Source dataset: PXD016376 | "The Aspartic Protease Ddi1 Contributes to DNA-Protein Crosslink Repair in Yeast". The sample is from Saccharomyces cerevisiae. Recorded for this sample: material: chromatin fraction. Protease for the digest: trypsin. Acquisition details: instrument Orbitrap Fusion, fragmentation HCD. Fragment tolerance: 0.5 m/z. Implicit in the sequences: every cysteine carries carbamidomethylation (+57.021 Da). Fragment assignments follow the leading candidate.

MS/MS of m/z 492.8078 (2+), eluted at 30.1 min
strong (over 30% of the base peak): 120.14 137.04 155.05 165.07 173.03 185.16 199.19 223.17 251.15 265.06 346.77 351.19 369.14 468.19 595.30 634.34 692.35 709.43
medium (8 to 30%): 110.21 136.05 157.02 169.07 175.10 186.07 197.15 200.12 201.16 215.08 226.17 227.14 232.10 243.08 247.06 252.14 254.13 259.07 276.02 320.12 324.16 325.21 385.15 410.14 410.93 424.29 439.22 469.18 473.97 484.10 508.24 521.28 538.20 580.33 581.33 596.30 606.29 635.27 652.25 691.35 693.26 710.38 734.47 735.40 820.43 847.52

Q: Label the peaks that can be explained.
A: y1+ +K[+8.0142] at 155.05 | y2+ +V at 254.13 | y3+ +P at 351.19 | y7+ at 734.47 | y8+ +I at 847.52 | y8++ at 424.29 | b2+ +HI at 251.15 | b6+ at 634.34 | y1-H2O+ at 137.04 | a2+ at 223.17 | y5+ or b5+ at 521.28 | b6+ M+1 at 635.27 | y7+ M+1 at 735.40

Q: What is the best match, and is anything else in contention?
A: HINVGIPVK[+8.0142] (firm, 99%)

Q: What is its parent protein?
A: 5'-3' exoribonuclease 1 (XRN1, P22147), residues 1014 to 1022.

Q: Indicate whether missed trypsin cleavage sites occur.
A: No.

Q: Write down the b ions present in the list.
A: b2 and b6.

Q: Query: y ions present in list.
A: y1, y2, y3, y7 and y8.